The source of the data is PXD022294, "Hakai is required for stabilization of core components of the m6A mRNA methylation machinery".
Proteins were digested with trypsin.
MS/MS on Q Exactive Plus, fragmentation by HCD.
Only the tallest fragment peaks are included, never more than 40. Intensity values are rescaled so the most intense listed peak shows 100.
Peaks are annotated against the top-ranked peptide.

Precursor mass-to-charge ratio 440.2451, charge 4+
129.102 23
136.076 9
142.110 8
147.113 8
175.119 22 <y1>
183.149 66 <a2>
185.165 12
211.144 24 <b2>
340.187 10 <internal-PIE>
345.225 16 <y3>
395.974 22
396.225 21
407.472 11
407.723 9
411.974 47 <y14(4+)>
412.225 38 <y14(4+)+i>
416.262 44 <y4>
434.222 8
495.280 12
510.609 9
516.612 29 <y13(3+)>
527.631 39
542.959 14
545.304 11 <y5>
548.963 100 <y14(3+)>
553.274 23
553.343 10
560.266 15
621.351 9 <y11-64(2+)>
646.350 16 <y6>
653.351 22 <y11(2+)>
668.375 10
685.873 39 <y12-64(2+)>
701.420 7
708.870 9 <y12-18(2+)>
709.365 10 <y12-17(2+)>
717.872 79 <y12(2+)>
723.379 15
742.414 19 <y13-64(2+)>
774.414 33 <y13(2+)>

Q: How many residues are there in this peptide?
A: Its length is 15 residues.

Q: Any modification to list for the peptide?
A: Yes. On the peptide: oxidation on M9.

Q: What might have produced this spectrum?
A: LPIEIRDKM[Oxidation]TEAAVR
Assignment confidence: 99%